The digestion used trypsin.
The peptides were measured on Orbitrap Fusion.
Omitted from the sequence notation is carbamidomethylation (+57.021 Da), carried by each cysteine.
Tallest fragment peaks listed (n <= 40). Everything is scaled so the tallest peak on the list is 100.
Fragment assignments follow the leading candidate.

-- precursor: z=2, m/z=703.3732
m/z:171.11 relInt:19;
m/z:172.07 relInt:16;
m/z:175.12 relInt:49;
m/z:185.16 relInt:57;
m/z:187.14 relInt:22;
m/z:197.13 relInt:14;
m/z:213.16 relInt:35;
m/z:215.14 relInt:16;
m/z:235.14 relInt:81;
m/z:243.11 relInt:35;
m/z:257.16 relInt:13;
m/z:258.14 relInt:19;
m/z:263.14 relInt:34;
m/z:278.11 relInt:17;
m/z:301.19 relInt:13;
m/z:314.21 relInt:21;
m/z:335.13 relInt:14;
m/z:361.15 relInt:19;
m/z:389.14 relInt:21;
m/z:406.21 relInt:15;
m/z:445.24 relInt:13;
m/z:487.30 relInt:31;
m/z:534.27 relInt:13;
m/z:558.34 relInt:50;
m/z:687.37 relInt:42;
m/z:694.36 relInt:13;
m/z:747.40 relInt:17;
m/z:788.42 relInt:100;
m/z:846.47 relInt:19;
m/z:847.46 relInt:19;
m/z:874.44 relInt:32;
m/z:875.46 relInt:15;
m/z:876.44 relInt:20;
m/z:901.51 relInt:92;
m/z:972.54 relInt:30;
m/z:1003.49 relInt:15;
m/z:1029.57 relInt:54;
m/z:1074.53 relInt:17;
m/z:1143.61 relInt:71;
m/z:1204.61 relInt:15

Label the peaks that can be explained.
m/z 175.12: y1 +R
m/z 487.30: y5
m/z 558.34: y6 +A
m/z 687.37: y7 +E
m/z 788.42: y8 +T
m/z 901.51: y9 +L
m/z 972.54: y10 +A
m/z 1029.57: y11 +G
m/z 1143.61: y12 +N
m/z 263.14: b2 +VY
m/z 235.14: a2
m/z 171.11: internal GL
m/z 172.07: internal NG
m/z 187.14: internal LT-28
m/z 197.13: internal LT-18
m/z 215.14: internal LT
m/z 243.11: internal NGA
m/z 278.11: internal YN
m/z 335.13: internal YNG

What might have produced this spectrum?
VYNGALTEAGLAAR
Probability correct: 99%
Other possibilities: none